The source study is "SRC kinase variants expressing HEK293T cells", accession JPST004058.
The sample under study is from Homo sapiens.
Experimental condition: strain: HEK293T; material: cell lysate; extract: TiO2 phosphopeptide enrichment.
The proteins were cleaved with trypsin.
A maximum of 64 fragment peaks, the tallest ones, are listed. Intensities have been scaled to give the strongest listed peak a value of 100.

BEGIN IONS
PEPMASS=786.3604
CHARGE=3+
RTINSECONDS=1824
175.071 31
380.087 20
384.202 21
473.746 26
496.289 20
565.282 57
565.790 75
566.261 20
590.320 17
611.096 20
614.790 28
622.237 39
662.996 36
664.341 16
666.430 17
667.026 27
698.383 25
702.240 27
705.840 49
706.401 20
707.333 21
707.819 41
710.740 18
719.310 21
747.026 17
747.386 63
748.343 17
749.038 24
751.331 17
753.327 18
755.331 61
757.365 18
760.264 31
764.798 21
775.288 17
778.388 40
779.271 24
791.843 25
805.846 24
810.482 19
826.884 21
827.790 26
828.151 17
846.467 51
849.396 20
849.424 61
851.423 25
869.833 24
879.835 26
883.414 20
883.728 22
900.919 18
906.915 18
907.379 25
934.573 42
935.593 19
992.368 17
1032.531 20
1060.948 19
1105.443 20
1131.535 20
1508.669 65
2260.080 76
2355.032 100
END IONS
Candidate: VHELQGNAPS[+79.9663]DPDAVSAEEALK
Assignment confidence: 0.90
Lower-ranked matches: none
Chemical formula: C96H154N27O40P | Monoisotopic mass: 2356.0584 Da | Mass error: +0.4 ppm | Bond coverage: 8 of 21 | Source protein: Elongator complex protein 1 (ELP1, O95163) | Residues: 858-879 | Organism: Homo sapiens | Precursor neutral mass: 2356.059 Da | Residues whose order the peaks leave open: V1-G6, S10-D11, D13-A14, S16-K22
Peaks accounted for: {"internal PS[+79.9663]D": 380.087, "b9++": 473.746, "y11++": 565.282, "b6+": 664.341, "y14-H3PO4++": 705.840, "b14-H3PO4++": 707.333, "y7+": 747.386, "b7+": 778.388, "b15++": 805.846, "y17-H3PO4++": 826.884, "y8+": 846.467, "b8+": 849.424, "y10+": 1032.531, "y14+": 1508.669}